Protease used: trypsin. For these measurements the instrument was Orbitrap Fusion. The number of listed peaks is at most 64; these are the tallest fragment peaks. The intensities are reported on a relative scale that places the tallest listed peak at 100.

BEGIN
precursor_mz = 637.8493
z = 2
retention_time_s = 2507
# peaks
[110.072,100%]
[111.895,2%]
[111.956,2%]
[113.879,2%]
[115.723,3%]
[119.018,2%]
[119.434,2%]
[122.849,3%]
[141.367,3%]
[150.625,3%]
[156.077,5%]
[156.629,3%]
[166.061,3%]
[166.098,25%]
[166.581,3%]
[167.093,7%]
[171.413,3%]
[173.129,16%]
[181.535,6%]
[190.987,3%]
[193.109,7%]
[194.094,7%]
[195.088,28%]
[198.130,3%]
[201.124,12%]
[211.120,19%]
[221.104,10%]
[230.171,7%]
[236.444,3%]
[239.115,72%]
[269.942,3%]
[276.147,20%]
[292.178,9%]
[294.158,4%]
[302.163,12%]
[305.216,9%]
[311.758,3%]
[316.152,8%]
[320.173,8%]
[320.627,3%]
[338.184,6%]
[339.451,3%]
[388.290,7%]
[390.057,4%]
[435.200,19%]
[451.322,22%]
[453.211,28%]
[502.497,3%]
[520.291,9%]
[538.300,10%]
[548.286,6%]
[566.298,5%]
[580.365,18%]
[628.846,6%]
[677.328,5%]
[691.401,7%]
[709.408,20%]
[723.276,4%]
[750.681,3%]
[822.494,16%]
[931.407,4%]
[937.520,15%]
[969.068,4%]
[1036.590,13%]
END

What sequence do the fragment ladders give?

The precursor has m/z 637.8493 and charge 2+, which gives a neutral mass of 1273.684 Da.

y fragments, read from the C-terminus, starting with one water and one proton (19.018):
y1 451.322: +432.304 = K(+304.21)
y2 580.365: +129.043 = E
y3 709.408: +129.043 = E
y4 822.494: +113.086 = L/I
y5 937.520: +115.026 = D
y6 1036.590: +99.070 = V
MH+ minus the last y ion: 238.10 = a gap, perhaps H + T

b ions: N-terminus first, starting mass one proton (1.007):
b2 239.115: +238.108 = a gap, perhaps H + T
b3 338.184: +99.069 = V
b4 453.211: +115.027 = D
b5 566.298: +113.087 = L/I
Spacing between the final b ion and MH+ minus water: 690.38 = unidentified residues

Reading, N- to C-terminus: (238.108 Da)VDLEEK[TMTpro] (unresolved stretches are given as masses). Each L may be isoleucine.

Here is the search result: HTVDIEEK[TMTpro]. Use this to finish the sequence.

238.108 = HT (calculated 238.107)
The peptide's calculated mass is 1273.684 Da.

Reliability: firm
Interpreted peaks:
imm(H)	110.07
int TV-CO	173.13
int TV	201.12
a2	211.12
b2-H2O	221.10
b2	239.12
cleaved tag	305.22
int TVD	316.15
b3-H2O	320.17
b3	338.18
b4-H2O	435.20
y1	451.32
b4	453.21
a5	538.30
b5-H2O	548.29
b5	566.30
y2	580.37
prec-H2O++	628.85
b6-H2O	677.33
y3-H2O	691.40
y3	709.41
y4	822.49
y5	937.52
y6	1036.59